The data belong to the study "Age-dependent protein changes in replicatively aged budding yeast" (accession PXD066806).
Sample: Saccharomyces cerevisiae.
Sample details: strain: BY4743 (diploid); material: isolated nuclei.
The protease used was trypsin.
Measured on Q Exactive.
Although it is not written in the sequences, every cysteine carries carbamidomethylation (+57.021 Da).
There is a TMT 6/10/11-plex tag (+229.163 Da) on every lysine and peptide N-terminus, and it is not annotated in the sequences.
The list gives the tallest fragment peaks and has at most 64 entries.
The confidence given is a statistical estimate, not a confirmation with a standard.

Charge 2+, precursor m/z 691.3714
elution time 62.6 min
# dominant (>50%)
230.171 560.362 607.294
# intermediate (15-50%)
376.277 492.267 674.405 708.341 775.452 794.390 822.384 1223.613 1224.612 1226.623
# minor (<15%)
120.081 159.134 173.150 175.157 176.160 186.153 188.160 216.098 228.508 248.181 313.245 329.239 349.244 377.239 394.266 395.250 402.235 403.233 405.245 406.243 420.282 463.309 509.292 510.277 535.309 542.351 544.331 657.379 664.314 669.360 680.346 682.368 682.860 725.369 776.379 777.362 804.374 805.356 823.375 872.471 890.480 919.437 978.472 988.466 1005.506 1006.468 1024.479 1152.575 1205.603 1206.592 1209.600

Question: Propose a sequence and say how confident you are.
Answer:
#1 FDDTNPSK [0.99]

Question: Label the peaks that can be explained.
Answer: y1 376.28; y2 463.31; y3 560.36; y4 674.41; y5 775.45; y6 890.48; y7 1005.51; b1 377.24; b2 492.27; b3 607.29; b4 708.34; b5 822.38; b6 919.44; b7 1006.47; y3-H2O 542.35; y4-NH3 657.38; y6-H2O 872.47; b5-H2O 804.37; b5-NH3 805.36; b7-H2O 988.47; a1 349.24; a4 680.35; a5 794.39; a7 978.47; p-H2O++ 682.37; p-NH3++ 682.86; int(TN) 216.10; Imm-F 120.08; whole tag 230.17